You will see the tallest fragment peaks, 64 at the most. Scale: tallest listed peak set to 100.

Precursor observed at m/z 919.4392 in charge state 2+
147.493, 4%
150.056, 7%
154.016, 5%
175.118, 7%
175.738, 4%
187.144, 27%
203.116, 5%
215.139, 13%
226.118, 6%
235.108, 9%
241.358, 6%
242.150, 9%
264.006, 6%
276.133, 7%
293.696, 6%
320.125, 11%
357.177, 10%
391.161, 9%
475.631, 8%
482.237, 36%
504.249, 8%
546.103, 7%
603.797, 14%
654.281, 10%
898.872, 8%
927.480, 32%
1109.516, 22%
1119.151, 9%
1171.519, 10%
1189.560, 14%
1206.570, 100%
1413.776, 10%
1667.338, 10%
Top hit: GAIDFQPPSTGLGDYSGR (prob. 90%)
Chemical formula: C80H120N22O28; Calculated monoisotopic mass: 1836.8642 Da; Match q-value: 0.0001; Protein match: Transketolase (MMYC01_200365, A0A175WHS9); Location: 393-410; Neutral mass: 1836.864 Da; Order taken from the database: G1-I3, P8-L12, G13-D14, Y15-G17
Assigned peaks: y1 175.118, y4 482.237, y6 654.281, y11 1109.516, y12 1206.570, y12^2+ 603.797, b3 242.150, b4 357.177, b5 504.249, y12-NH3 1189.560, internal QP 226.118, internal FQ 276.133, internal DFQ 391.161

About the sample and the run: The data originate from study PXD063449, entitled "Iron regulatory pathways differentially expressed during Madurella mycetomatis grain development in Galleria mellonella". Sample: Madurella mycetomatis. Sample conditions: strain: MM55; material: mycelia; treatment: iron limitation; time: 7 days; medium: iron-deplete yeast nitrogen base with glucose and glutamine, pH 6.5; extract: SDS lysate, FASP tryptic digest. Proteins were cut into peptides with trypsin. Fragmentation by HCD; spectra measured on Q Exactive.